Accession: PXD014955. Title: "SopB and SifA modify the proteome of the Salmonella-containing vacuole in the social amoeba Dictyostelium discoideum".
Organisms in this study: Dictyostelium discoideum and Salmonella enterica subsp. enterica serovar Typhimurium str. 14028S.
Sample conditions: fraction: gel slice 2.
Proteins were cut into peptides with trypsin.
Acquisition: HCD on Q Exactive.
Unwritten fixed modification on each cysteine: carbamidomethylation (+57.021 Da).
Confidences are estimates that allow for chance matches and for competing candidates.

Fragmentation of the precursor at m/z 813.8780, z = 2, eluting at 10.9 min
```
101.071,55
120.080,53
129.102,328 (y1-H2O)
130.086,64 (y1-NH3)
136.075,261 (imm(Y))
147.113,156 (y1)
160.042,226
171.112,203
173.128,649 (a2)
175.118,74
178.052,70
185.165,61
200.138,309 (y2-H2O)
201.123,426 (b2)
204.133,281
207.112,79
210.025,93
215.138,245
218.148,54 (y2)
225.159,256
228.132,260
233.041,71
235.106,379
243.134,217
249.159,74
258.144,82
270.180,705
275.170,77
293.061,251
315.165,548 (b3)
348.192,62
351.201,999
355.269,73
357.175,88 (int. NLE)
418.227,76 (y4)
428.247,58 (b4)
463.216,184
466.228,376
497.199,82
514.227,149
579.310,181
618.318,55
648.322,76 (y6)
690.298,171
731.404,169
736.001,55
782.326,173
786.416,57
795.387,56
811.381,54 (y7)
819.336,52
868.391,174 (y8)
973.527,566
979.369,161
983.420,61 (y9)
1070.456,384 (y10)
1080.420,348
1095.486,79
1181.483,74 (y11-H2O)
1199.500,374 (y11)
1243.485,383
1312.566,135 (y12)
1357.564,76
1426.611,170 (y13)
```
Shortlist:
1. TVNLESDGYTEAEAK (prob. 99%)
PTMs: none
Molecular formula: C68H107N17O29
Theoretical neutral mass: 1625.7421 Da
Share of listed intensity explained: 35%
Protein: Endoplasmin homolog (grp94, Q9NKX1)
Position in protein: 29-43
Organism: Dictyostelium discoideum
Precursor neutral mass: 1625.741 Da
Termini: one end was not made by the enzyme